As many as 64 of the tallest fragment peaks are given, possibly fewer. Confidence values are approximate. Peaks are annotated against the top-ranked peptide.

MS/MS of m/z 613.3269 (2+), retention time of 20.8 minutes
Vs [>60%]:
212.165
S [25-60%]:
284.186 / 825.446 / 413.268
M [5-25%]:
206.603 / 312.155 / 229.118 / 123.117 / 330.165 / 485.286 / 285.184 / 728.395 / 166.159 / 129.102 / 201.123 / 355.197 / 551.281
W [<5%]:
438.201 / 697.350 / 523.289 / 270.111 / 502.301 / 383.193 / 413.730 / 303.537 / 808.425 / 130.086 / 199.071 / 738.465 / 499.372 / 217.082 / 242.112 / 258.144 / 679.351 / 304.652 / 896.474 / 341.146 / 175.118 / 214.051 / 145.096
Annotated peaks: y1-H2O = 129.102, y1-NH3 = 130.086, a2 = 201.123, b2 = 229.118, y2-NH3 = 258.144, b3-H2O = 312.155, b3 = 330.165, internal PEN = 341.146, b4-H2O = 383.193, internal PPEN = 438.201, y4 = 502.301, internal PPENI = 551.281, y6 = 728.395, y7-NH3 = 808.425, y7 = 825.446, y8 = 896.474
Likeliest peptide: IDTAPPENIQK - 99%
Mods: none
Calculated mass: 1224.6350 Da
Precursor mass error: +3.4 ppm
Intensity explained: 31%
Cleavages seen: 5 of 10
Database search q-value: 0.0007
From protein: CobW/HypB/UreG nucleotide-binding domain-containing protein (PF0547, Q8U3C3)
Location: 274-284
Organism: Pyrococcus furiosus
Observed mass: 1224.639 Da

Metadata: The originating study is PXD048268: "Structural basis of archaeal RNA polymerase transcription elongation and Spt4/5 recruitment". Taxon: Pyrococcus furiosus. Recorded for this sample: material: His-tag affinity eluate from cell lysate; genotype: His-tagged rpoD (RNA polymerase subunit D); treatment: pulldown bait: His-tagged RNA polymerase; time: 12 hours growth; medium: half-strength SME with yeast extract, peptone, pyruvate; setting: 95 °C, anaerobic. Cleavage enzyme: trypsin. Instrument of acquisition: Q Exactive HF.